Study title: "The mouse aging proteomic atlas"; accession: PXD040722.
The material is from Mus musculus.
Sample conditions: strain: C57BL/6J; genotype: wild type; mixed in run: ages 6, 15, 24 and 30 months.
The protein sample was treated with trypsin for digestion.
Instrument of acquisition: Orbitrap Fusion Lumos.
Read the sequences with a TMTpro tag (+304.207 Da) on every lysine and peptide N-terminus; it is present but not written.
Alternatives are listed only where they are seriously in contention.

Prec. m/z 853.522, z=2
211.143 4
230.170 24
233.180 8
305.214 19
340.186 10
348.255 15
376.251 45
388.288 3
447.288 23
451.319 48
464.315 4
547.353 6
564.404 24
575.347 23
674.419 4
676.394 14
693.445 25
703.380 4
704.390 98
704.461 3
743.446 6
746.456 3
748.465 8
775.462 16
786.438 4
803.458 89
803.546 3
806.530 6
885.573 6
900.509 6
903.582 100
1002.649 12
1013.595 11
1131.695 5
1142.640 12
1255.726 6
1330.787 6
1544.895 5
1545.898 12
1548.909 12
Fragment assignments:
ion	m/z
int. PI	211.14
intact tag	305.21
int. PIE	340.19
a1	348.26
b1	376.25
b2	447.29
y1	451.32
a3	547.35
y2	564.40
b3	575.35
a4	676.39
y3	693.45
b4	704.39
a5	775.46
b5-NH3	786.44
b5	803.46
y4	806.53
y5-H2O	885.57
b6	900.51
y5	903.58
y6	1002.65
b7	1013.60
y7	1131.70
b8	1142.64
b9	1255.73
y9	1330.79
Leading candidate: AAQEVPIEIK
Certainty: very strong, 99%
PTMs: only the fixed ones; Explained intensity: 86%; Bond coverage: 9 of 9; Neutral mass: 1705.029 Da; Specificity: one end was not made by the enzyme; Stretches of unproven order: none